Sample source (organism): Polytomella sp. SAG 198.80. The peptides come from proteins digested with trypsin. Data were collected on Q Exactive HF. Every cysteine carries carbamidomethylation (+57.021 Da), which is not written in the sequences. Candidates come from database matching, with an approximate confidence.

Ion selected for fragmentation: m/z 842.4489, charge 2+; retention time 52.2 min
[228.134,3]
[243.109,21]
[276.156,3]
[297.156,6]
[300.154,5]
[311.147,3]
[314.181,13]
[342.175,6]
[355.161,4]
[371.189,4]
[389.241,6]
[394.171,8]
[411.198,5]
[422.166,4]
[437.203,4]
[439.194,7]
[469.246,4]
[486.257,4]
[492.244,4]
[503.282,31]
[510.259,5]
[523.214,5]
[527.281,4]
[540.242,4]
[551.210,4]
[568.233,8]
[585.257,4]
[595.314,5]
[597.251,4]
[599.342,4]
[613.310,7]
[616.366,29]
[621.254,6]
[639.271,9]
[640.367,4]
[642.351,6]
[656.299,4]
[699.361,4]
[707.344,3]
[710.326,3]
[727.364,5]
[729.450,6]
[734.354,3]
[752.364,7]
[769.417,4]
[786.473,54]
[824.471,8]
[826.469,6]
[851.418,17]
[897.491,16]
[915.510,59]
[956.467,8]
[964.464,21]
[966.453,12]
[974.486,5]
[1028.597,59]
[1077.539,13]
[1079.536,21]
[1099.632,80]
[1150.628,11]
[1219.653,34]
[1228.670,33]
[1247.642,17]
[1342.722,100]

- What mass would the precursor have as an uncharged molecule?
  In daltons, 1682.883, from (m/z − 1.00728) × 2.

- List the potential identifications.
  AGNVNEALEGLLNLEK
Conf.: 99%
Not ruled out: none found

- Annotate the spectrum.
  1342.722 is y12+ | 1099.632 is y10+ | 915.510 is y8+ | 1028.597 is y9+ | 786.473 is y7+ | 1228.670 is y11+ | 503.282 is y4+ | 616.366 is y5+ | 243.109 is b3+ | 897.491 is y8-H2O+ | 314.181 is a4+ | 639.271 is b7-NH3+ | 568.233 is b6-NH3+ | 439.194 is b5-NH3+ | 752.364 is b8-NH3+ | 389.241 is y3+ | 729.450 is y6+ | 342.175 is b4+ | 300.154 is int. LEG | 769.417 is y14-H2O++ | 656.299 is b7+ | 486.257 is y4-NH3+ | 585.257 is b6+ | 599.342 is y5-NH3+ | 276.156 is y2+ | 228.134 is int. LN

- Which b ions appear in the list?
  b3, b4, b6 and b7.